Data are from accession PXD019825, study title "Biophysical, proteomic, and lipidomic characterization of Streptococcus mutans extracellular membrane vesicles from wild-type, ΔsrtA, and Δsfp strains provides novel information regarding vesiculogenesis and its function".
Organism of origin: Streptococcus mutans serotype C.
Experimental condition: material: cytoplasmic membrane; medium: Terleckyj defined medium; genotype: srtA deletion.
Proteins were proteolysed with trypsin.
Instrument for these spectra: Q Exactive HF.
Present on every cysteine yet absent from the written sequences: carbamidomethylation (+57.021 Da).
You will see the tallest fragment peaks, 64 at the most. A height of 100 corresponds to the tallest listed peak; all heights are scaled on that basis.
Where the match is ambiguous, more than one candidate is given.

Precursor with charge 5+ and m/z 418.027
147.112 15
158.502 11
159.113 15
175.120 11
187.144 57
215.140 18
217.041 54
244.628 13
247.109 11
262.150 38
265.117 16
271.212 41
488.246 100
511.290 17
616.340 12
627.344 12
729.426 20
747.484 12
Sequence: MKINQYIDHTLLKPESR
Estimated probability: 0.90
Modifications: none
Calculated mass: 2085.1041 Da
Explained intensity: 57%
Bond coverage: 5 of 16
Source protein: Deoxyribose-phosphate aldolase (deoC, Q8DU34)
Species: Streptococcus mutans
Precursor neutral mass: 2085.099 Da
Residues whose order the peaks leave open: M1-L11, P14-E15
Peak annotations:
147.112 15 unassigned
158.502 11 unassigned
159.113 15 unassigned
175.120 11 y1
187.144 57 int. TL-CO
215.140 18 int. TL
217.041 54 unassigned
244.628 13 y4^2
247.109 11 unassigned
262.150 38 y2
265.117 16 unassigned
271.212 41 unassigned
488.246 100 y4
511.290 17 unassigned
616.340 12 y5
627.344 12 unassigned
729.426 20 y6
747.484 12 unassigned